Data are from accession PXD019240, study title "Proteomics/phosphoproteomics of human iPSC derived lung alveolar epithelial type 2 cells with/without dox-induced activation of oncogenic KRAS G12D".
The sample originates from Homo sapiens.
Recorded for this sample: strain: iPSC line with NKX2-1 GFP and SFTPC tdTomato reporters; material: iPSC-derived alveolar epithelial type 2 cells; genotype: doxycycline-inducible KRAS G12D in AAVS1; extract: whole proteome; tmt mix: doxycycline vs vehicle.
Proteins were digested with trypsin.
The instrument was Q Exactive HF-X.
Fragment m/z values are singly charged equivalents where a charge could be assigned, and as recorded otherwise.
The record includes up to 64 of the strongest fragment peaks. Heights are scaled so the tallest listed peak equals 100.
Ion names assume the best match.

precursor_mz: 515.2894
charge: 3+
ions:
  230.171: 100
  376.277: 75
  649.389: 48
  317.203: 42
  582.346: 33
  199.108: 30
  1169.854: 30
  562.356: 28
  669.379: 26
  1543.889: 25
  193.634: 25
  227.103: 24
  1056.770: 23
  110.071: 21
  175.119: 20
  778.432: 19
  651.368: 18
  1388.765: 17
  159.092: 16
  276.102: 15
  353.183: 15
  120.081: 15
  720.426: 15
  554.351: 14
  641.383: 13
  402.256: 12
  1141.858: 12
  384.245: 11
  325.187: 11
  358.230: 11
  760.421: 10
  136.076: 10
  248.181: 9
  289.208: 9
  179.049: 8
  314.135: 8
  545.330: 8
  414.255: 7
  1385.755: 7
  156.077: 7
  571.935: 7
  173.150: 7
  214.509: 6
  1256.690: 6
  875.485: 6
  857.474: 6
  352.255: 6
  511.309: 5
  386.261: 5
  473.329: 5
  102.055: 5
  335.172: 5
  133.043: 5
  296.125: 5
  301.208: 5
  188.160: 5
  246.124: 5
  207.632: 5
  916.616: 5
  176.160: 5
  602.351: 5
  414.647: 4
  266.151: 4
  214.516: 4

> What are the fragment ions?
376.277 [y1 +K(tmt)] | 562.356 [y2 +W] | 649.389 [y3 +S] | 778.432 [y4 +E] | 875.485 [y5 +P] | 317.203 [b1 +(tmt)-S] | 414.255 [b2 +P] | 511.309 [b3 +P] | 582.346 [b4 +A] | 669.379 [b5 +S] | 545.330 [y2-NH3] | 760.421 [y4-H2O] | 857.474 [y5-H2O] | 651.368 [b5-H2O] | 289.208 [a1] | 386.261 [a2] | 554.351 [a4] | 641.383 [a5] | 266.151 [internal PPA] | 296.125 [internal SPE-H2O] | 314.135 [internal SPE] | 353.183 [internal PPAS] | 102.055 [E immonium] | 159.092 [W immonium] | 230.171 [tag ion]

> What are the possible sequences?
(tmt)-SPPASPESWK(tmt) (prob. 99%)

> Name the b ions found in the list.
b1, b2, b3, b4 and b5.

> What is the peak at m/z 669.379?
m/z 669.379 corresponds to b5, i.e. the first 5 residues (SPPAS), charge 1+.

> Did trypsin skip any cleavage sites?
It has none.